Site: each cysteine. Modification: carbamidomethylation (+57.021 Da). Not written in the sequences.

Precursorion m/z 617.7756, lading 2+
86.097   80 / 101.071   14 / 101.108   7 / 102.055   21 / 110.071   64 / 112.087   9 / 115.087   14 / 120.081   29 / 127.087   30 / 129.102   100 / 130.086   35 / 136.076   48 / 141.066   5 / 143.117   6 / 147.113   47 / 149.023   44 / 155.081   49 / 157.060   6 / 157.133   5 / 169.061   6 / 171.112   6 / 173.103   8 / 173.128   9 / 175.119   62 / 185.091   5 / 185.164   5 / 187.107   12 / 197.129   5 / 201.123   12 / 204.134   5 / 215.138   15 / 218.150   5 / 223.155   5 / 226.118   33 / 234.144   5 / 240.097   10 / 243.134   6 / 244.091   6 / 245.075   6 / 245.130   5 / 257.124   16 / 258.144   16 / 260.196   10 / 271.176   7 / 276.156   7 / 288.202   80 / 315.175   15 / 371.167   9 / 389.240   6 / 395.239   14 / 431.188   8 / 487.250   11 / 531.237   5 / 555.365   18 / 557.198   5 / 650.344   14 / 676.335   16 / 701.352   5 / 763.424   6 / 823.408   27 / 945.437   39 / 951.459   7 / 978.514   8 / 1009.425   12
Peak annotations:
147.113,y1 +K
276.156,y2 +E
389.240,y3 +L
1009.425,y8
155.081,b2 +GP
226.118,b3 +A
129.102,y1-18
130.086,y1-17
258.144,y2-18
945.437,y8-64
127.087,a2
86.097,imm. L/I
101.108,imm. K
102.055,imm. E
Best candidate: GPAPM[Oxidation]NM[Oxidation]DLEK [99%]
Theoretical neutral mass: 1233.5370 Da
Precursor error: -0.3 ppm
Explained intensity: 40%
Bond coverage: 5 of 10
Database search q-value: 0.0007
Organism: Schistosoma mansoni

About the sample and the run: The material is from Schistosoma mansoni. The sample: material: male posterior third (back end); time: adult, 45 days after mouse infection; sex: male. Enzymatic digestion was performed using trypsin.